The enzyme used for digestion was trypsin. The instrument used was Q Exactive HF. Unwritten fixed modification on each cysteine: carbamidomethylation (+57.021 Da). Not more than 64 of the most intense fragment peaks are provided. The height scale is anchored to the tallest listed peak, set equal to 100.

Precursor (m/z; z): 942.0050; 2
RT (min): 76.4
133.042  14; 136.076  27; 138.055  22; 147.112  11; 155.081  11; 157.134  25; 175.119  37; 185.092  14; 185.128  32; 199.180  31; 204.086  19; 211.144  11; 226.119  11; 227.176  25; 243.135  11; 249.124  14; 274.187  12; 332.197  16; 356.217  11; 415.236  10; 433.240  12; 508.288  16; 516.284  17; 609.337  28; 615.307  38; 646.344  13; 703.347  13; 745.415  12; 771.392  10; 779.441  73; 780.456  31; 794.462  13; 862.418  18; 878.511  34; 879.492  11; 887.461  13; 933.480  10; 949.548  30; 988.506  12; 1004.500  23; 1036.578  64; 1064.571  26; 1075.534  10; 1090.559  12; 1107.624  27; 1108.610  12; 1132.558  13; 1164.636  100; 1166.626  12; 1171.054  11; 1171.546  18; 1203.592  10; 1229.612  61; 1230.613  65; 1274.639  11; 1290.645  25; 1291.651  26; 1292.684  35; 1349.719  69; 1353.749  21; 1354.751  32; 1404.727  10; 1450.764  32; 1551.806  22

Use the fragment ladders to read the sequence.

Precursor at m/z 942.0050 and 2+, hence neutral mass 1881.995 Da.

y ladder, starting at 19.018 for water plus a proton, read from the C-terminus:
y1 175.119: +156.101 = R
y2 274.187: +99.068 = V
y4 508.288: +234.101 = tentatively A + Y, or F + S, or H + P, order unknown
y5 609.337: +101.049 = T
y7 779.441: +170.104 = tentatively A + V, or G + L/I, order unknown
y8 878.511: +99.070 = V
y9 949.548: +71.037 = A
y10 1036.578: +87.030 = S
y11 1107.624: +71.046 = A
y12 1164.636: +57.012 = G
y13 1292.684: +128.048 = Q
y14 1349.719: +57.035 = G
y15 1450.764: +101.045 = T
y16 1551.806: +101.042 = T
Delta (MH+ - last y): 331.20 = an unassigned stretch

b ions read from the N-terminal end; the starting point is a proton (1.007):
b2 185.128: +184.121 = tentatively A + L/I, order unknown
b3 332.197: +147.069 = F
b4 433.240: +101.043 = T

Together the steps give <gap 184.121>FTTGQGASAV<gap 170.104>T<gap 234.101>VR, with each open stretch written as its mass.

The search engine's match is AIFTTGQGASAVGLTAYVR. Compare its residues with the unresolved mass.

184.121 = AI (calculated 184.121)
170.104 = GL (calculated 170.106)
234.101 = AY (calculated 234.100)
The peptide's calculated mass is 1881.995 Da.

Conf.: 99%
Annotation:
1164.636	y12
779.441	y7
1349.719	y14
1036.578	y10
175.119	y1
1292.684	y13
878.511	y8
185.128	b2
1450.764	y15
949.548	y9
609.337	y5
1107.624	y11
136.076	Y immonium
157.134	a2
1551.806	y16
516.284	b5-H2O
508.288	y4
332.197	b3
249.124	internal FT
433.240	b4
274.187	y2
415.236	b4-H2O